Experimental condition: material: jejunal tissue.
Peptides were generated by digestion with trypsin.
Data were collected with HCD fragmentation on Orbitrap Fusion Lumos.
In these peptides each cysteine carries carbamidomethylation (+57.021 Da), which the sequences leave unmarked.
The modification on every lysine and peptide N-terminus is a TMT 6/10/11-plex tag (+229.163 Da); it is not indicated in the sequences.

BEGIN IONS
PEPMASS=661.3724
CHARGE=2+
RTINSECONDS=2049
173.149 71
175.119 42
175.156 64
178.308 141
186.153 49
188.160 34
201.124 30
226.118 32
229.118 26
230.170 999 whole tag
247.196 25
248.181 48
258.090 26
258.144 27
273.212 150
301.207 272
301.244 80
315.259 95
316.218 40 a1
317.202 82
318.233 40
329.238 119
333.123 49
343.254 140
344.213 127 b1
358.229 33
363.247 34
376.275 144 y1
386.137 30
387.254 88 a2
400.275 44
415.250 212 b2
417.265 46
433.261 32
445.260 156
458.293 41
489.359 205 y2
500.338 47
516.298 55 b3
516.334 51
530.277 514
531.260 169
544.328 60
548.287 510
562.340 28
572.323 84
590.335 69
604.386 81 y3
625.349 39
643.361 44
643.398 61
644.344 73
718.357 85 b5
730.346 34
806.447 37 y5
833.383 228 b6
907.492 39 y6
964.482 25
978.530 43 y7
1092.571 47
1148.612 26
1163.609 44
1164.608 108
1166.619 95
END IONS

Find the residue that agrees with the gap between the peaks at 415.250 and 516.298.
Subtraction gives 101.048, which matches the residue mass of threonine (T) (101.048).

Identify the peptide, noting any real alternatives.
NATSDDIK [very high]

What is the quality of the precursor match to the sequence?
Theoretical m/z = 661.3718, thus error = +0.9 ppm.

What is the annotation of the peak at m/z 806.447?
mz=806.447; ion=y5; description=the last 5 residues (SDDIK), charge 1+

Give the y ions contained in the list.
y1, y2, y3, y5, y6 and y7.

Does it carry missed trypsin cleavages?
There are none.